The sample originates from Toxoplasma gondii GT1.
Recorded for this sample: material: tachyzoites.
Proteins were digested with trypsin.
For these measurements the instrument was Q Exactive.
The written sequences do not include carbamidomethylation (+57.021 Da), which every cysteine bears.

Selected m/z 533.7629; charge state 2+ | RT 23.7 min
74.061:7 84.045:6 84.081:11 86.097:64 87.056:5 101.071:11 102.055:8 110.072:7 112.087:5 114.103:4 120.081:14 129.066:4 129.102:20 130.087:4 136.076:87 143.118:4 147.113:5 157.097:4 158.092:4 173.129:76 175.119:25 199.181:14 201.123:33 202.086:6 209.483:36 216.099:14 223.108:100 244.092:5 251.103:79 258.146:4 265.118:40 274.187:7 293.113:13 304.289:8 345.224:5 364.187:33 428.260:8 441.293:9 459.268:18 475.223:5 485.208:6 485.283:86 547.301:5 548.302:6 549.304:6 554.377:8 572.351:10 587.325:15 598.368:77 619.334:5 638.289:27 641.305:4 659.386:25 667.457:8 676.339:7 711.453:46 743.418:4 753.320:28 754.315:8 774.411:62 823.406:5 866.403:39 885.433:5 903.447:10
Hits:
1. YEDSINAVR - very strong
Modifications: none | Chemical formula: C45H71N13O17 | Monoisotopic mass: 1065.5091 Da | Mass error: +2.0 ppm | Intensity explained: 30% | Cleavages seen: 8 of 8 | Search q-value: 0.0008 | From protein: Putative chaperonin cpn60 (TGGT1_240600, S7W6R0) | Residues: 489-497 | Observed mass: 1065.511 Da
Marked peaks:
74.061 7 n/a
84.045 6 imm. E-H2O
84.081 11 n/a
86.097 64 imm. L/I
87.056 5 imm. N
101.071 11 n/a
102.055 8 imm. E
110.072 7 n/a
112.087 5 imm. R-NH3
114.103 4 n/a
120.081 14 n/a
129.066 4 n/a
129.102 20 n/a
130.087 4 n/a
136.076 87 imm. Y
143.118 4 n/a
147.113 5 n/a
157.097 4 n/a
158.092 4 y1-NH3+
173.129 76 n/a
175.119 25 y1+
199.181 14 n/a
201.123 33 n/a
202.086 6 n/a
209.483 36 n/a
216.099 14 n/a
223.108 100 n/a
244.092 5 n/a
251.103 79 n/a
258.146 4 n/a
265.118 40 a2+
274.187 7 y2+
293.113 13 b2+
304.289 8 n/a
345.224 5 y3+
364.187 33 n/a
428.260 8 n/a
441.293 9 n/a
459.268 18 y4+
475.223 5 n/a
485.208 6 n/a
485.283 86 n/a
547.301 5 n/a
548.302 6 n/a
549.304 6 n/a
554.377 8 n/a
572.351 10 y5+
587.325 15 n/a
598.368 77 n/a
619.334 5 n/a
638.289 27 n/a
641.305 4 n/a
659.386 25 y6+
667.457 8 n/a
676.339 7 n/a
711.453 46 n/a
743.418 4 n/a
753.320 28 n/a
754.315 8 n/a
774.411 62 y7+
823.406 5 n/a
866.403 39 n/a
885.433 5 y8-H2O+
903.447 10 y8+